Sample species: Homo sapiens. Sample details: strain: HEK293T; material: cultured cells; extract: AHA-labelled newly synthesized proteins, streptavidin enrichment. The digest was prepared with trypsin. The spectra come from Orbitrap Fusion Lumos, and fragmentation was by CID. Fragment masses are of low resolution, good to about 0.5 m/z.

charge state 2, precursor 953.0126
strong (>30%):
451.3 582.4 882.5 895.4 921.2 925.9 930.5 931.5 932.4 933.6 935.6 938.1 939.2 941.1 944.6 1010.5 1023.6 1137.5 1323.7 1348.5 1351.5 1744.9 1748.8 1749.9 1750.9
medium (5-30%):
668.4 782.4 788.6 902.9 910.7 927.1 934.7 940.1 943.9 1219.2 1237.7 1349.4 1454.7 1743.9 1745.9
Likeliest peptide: [TMTpro]-SFENIQNWMK[TMTpro]
Certainty: 0.99
Other possibilities: none in contention
Molecular formula: C74[13C]14H135N17[15N]4O23S
Monoisotopic mass: 1904.0111 Da
Intensity explained: 27%
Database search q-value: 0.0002
Precursor neutral mass: 1904.011 Da
Order taken from the database: S1-E3
Ion assignments:
  451.3 y1
  895.4 b5
  1323.7 b8
  1023.6 b6
  582.4 y2
  1137.5 b7
  1010.5 y5
  882.5 y4
  1454.7 b9
  1237.7 y7
  668.4 b3
  943.9 p-H2O(2+)
  782.4 b4